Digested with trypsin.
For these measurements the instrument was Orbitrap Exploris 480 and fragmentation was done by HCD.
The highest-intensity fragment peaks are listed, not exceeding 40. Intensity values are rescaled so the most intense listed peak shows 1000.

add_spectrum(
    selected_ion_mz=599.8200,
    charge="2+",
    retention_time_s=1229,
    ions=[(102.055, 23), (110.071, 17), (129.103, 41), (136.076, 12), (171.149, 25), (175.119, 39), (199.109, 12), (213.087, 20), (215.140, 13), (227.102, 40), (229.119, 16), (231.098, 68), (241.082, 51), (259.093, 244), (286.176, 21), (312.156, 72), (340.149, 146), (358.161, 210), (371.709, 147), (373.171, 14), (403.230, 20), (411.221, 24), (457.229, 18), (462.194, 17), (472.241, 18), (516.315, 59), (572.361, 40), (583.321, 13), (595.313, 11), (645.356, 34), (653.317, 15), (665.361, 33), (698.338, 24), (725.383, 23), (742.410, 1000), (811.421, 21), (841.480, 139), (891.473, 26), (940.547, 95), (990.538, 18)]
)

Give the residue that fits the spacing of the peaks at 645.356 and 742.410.
The gap comes to 97.054. The residue that fits is proline (P), residue mass 97.053.

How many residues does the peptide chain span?
A total of 10 residues.

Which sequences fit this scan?
EEVVPEIVER
Estimated probability: 99%
Competing matches: none in contention

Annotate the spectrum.
742.410 -> y6 | 259.093 -> b2 | 358.161 -> b3 | 371.709 -> y6(2+) | 340.149 -> b3-H2O | 841.480 -> y7 | 940.547 -> y8 | 231.098 -> a2 | 516.315 -> y4 | 241.082 -> b2-H2O | 227.102 -> internal PE | 175.119 -> y1 | 645.356 -> y5 | 102.055 -> a1 | 725.383 -> y6-NH3 | 403.230 -> y3 | 457.229 -> b4 | 229.119 -> internal EV | 199.109 -> internal PE-CO

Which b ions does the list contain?
b2, b3 and b4.

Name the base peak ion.
Assignment for m/z 742.410: y6, i.e. the last 6 residues (PEIVER), charge 1+.

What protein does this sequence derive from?
Methylenetetrahydrofolate reductase (SAMN02745218_02317, A0A1M5BV23, Desulfofundulus australicus), residues 288 to 297; it is shared, with other genes numbering 2.